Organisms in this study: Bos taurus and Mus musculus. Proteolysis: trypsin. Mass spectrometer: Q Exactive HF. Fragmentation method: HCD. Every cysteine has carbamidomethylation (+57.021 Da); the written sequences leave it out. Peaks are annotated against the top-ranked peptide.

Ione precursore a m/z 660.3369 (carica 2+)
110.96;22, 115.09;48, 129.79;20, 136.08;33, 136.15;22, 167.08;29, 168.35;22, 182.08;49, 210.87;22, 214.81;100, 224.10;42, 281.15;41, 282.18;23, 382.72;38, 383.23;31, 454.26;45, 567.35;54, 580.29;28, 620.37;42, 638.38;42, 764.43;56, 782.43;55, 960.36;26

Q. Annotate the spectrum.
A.
y1 +Y: 182.08
y2 +V: 281.15
b4: 383.23
b5 +A: 454.26
b6 +L: 567.35
b7 +A: 638.38
b9 +SG: 782.43
b7-H2O: 620.37
b9-H2O: 764.43
int(PAL): 282.18
immonium Y: 136.08

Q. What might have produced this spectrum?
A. TPALALASGPCVY
Reliability: good
Could also be: TPALAIASGPCVY (speculative)
Leucine and isoleucine cannot be told apart here.

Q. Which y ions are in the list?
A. y1 and y2.